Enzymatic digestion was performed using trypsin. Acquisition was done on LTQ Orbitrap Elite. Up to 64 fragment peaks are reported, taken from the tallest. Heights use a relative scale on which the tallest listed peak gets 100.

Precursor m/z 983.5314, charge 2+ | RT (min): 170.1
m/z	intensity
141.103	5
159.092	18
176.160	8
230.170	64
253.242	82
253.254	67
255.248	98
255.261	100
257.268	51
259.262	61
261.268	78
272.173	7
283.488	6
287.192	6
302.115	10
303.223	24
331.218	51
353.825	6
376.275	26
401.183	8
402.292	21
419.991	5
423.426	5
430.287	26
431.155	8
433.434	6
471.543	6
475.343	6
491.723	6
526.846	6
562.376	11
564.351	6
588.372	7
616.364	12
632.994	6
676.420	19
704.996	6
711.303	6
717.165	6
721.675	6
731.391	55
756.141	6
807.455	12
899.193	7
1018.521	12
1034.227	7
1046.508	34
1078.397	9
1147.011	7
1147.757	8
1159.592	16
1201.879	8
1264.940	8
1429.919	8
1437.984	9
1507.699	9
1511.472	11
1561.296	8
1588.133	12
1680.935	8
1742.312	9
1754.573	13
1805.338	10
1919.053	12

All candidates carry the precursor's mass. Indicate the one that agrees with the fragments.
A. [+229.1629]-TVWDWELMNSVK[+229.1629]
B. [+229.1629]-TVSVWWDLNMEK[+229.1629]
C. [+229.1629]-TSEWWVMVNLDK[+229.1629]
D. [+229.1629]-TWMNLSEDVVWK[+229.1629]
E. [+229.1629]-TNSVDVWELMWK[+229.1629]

Answer: A
Ion matches (b and y): 11 for A, 3 for B, 3 for C, 2 for D and 2 for E.

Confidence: 0.99
Annotation: [(230.170, "whole tag"), (731.391, "b4"), (331.218, "b1"), (1046.508, "b6"), (430.287, "b2"), (376.275, "y1"), (303.223, "a1"), (402.292, "a2"), (676.420, "y4"), (159.092, "imm. W"), (1159.592, "b7"), (807.455, "y5"), (1018.521, "a6"), (616.364, "b3"), (562.376, "y3"), (431.155, "DWE internal"), (401.183, "VWD internal"), (588.372, "a3"), (475.343, "y2")]